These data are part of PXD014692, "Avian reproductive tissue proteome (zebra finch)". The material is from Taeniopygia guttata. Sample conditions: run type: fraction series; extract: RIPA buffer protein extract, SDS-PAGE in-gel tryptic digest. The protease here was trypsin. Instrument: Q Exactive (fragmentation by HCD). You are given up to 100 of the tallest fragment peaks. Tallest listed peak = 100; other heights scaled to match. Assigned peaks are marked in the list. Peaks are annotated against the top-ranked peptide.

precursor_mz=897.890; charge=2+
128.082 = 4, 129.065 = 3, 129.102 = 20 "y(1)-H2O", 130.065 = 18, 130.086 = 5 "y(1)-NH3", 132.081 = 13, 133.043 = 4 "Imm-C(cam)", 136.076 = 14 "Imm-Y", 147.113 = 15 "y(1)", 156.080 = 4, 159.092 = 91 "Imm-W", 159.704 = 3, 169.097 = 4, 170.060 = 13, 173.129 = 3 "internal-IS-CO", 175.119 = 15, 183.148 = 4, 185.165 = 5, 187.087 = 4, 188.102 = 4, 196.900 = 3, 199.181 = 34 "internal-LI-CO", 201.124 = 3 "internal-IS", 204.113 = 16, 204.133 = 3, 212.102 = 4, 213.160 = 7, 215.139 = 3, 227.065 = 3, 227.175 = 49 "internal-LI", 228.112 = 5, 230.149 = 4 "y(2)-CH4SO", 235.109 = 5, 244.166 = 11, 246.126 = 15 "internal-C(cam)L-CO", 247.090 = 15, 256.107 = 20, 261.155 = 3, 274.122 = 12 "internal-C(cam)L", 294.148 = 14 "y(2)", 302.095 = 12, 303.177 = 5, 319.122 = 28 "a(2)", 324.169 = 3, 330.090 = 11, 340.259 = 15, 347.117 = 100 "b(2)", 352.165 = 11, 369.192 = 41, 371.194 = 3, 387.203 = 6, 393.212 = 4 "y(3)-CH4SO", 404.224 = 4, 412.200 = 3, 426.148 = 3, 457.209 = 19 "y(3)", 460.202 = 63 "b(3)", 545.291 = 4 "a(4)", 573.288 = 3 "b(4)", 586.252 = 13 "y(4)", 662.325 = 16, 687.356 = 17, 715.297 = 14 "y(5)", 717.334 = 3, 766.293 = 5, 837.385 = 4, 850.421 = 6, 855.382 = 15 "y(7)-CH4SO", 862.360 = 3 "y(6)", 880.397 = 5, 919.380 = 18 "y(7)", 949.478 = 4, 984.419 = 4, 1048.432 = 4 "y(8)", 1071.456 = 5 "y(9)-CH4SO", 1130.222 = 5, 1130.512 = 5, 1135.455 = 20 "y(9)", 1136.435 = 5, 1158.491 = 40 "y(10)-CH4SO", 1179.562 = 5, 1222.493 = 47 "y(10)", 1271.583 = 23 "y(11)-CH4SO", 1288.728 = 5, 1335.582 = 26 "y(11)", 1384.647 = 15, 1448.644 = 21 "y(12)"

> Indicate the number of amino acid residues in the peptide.
Residue count: 14.

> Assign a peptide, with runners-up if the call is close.
1. WC(cam)LISSEGFEEYM(ox)K - 99%

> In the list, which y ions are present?
y1, y2, y3, y4, y5, y6, y7, y8, y9, y10, y11 and y12.

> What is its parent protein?
Fatty acid binding protein 5 (FABP5, A0A674HGS6), residues 61 to 74; number of other genes with the same peptide: 1.

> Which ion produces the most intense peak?
The peak at m/z 347.117 is the ion b(2), which here means the first 2 residues (WC), charge 1+.

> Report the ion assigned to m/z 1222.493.
What appears at m/z 1222.493 is y(10), namely the last 10 residues (SSEGFEEYMK), charge 1+.